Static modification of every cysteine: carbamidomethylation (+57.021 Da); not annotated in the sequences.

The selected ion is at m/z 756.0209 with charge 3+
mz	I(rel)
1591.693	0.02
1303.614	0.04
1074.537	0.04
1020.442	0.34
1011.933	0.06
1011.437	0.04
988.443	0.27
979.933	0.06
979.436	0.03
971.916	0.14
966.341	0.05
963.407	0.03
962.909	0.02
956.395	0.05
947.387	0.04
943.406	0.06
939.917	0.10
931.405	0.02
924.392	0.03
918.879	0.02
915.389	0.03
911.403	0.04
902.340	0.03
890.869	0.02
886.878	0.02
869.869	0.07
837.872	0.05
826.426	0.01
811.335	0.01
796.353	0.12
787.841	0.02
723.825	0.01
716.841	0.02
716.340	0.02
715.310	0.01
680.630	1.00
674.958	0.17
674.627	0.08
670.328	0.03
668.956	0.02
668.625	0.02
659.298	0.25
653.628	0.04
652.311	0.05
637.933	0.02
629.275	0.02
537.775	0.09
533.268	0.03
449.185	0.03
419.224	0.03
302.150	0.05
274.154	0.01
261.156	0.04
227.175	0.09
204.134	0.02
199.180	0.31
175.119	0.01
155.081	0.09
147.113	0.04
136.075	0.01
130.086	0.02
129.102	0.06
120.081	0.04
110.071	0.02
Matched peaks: 147.113 -> y1 +K, 204.134 -> y2 +G, 261.156 -> y3 +G, 419.224 -> y5 +GT, 533.268 -> y6 +N, 670.328 -> y7 +H, 826.426 -> y8 +R, 1074.537 -> y10 +FT, 537.775 -> y10^2+, 1303.614 -> y13 +GGD, 652.311 -> y13^2+, 716.340 -> y14^2+ +Q, 1591.693 -> y15 +C, 796.353 -> y15^2+, 869.869 -> y16^2+ +M(ox), 943.406 -> y17^2+ +F, 971.916 -> y18^2+ +G, 1020.442 -> y19^2+ +P, 680.630 -> y19^3+, 227.175 -> b2 +II, 129.102 -> y1-H2O, 130.086 -> y1-NH3, 787.841 -> y15-NH3^2+, 837.872 -> y16-CH4SO^2+, 911.403 -> y17-CH4SO^2+, 939.917 -> y18-CH4SO^2+, 962.909 -> y18-H2O^2+, 963.407 -> y18-NH3^2+, 988.443 -> y19-CH4SO^2+, 1011.437 -> y19-H2O^2+, 1011.933 -> y19-NH3^2+, 199.180 -> a2, 302.150 -> internal-PGF, 449.185 -> internal-PGFM(ox), 110.071 -> H immonium, 120.081 -> F immonium, 716.841 -> y14^2+ isotope
Sequence: IIPGFM(ox)CQGGDFTRHNGTGGK 99%
Error: -0.5 ppm; Share of listed intensity explained: 75%; From protein: Peptidyl-prolyl cis-trans isomerase A (PPIA, P62937); Position in protein: 56-76

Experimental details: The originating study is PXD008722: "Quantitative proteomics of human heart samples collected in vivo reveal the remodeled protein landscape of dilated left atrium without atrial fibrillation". Source organism: Homo sapiens. Digested with trypsin. Precursors were fragmented using HCD; instrument: Q Exactive.